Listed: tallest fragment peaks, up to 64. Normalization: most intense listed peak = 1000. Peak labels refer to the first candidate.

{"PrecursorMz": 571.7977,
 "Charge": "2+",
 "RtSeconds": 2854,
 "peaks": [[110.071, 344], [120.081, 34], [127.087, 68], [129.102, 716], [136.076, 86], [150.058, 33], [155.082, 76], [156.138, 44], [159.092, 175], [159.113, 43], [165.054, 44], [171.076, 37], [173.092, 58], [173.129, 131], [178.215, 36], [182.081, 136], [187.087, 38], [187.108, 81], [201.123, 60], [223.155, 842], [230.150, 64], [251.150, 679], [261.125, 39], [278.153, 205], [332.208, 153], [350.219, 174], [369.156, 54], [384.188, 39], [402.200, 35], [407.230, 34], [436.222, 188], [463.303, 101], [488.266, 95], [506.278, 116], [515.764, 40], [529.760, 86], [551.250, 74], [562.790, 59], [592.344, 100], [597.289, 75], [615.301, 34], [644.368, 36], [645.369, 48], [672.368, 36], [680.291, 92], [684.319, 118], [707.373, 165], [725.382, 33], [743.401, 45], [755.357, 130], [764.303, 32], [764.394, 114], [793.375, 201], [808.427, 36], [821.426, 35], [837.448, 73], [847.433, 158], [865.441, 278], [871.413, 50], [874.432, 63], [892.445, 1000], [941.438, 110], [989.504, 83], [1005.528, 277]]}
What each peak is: 150.058 y1, 278.153 y2, 436.222 y4, 551.250 y5, 680.291 y6, 793.375 y7, 892.445 y8, 1005.528 y9, 251.150 b2, 350.219 b3, 463.303 b4, 592.344 b5, 707.373 b6, 764.394 b7, 865.441 b8, 261.125 y2-17, 874.432 y8-18, 332.208 b3-18, 847.433 b8-18, 488.266 b9-18^2, 223.155 a2, 837.448 a8, 562.790 prec-18^2, 230.150 internal TK, 402.200 internal DGTK, 110.071 immonium H
Peptide call: HIVLEDGTKM
Match confidence: high
Elemental formula: C49H83N13O16S
Bond coverage: 9 of 9
From protein: Carbamoyl-phosphate synthase [ammonia], mitochondrial (CPS1, P31327)
Organism: Homo sapiens
Observed mass: 1141.581 Da
Residues the ladder does not order: none

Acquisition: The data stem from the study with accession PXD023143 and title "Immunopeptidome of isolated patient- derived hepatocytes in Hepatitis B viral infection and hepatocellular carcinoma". organism=Homo sapiens. Recorded for this sample: extract: HLA-I bound peptides (immunoprecipitation). No protease was added before measurement. Acquisition: HCD on Orbitrap Fusion Lumos.